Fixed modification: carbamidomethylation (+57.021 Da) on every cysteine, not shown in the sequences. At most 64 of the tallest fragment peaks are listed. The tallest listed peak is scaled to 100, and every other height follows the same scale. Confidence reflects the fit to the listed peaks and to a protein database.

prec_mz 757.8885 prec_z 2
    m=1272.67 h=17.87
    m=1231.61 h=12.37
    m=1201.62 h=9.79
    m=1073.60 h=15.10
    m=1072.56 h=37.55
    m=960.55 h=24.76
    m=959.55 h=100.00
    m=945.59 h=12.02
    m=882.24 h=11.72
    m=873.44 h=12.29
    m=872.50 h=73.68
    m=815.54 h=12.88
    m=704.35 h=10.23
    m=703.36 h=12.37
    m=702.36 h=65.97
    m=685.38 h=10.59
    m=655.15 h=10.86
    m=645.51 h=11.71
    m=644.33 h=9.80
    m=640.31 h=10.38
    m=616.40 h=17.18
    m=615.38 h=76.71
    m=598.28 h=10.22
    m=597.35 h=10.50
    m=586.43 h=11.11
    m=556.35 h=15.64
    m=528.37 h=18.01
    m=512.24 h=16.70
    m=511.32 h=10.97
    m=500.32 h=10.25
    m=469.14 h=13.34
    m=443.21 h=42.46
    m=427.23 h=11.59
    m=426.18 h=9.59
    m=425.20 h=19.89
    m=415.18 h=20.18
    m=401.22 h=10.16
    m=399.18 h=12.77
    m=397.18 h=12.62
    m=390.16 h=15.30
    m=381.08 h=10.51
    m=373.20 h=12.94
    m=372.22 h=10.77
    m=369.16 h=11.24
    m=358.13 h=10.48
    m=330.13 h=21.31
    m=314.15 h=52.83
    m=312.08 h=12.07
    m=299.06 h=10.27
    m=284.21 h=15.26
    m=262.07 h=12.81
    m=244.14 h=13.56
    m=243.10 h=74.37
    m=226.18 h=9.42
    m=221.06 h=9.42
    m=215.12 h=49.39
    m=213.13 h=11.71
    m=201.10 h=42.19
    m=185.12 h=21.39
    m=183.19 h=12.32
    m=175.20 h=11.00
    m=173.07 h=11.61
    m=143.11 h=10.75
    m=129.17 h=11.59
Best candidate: LEAELSGLSPQQDK
Chance of being right: 0.99
Modifications: none; Calculated mass: 1513.7624 Da; Explained intensity: 65%; Backbone bonds with an ion: 10 of 13; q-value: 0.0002
Fragment ions:
ion	m/z
y9	959.55
y5	615.38
b2	243.10
y8	872.50
y6	702.36
b3	314.15
a2	215.12
b4	443.21
y10	1072.56
y9 13C	960.55
a4	415.18
b4-H2O	425.20
a5	528.37
y12	1272.67
y5 13C	616.40
b5	556.35
y3	390.16
y10 13C	1073.60
y3-NH3	373.20
y7	815.54
y2	262.07
y6 13C	703.36
y8 13C	873.44
y1-H2O	129.17
y3-H2O	372.22
y6-NH3	685.38
y5-H2O	597.35
y11	1201.62

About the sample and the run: Sampled organism(s): Methylorubrum extorquens PA1. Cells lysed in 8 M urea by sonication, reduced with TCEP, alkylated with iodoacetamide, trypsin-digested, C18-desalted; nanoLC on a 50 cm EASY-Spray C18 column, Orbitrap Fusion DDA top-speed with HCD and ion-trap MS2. Sample details: strain: PA1; material: bacterial cells. Digestion enzyme: trypsin. Mass spectrometer Orbitrap Fusion, fragmentation HCD. Fragment tolerance: 0.5 m/z.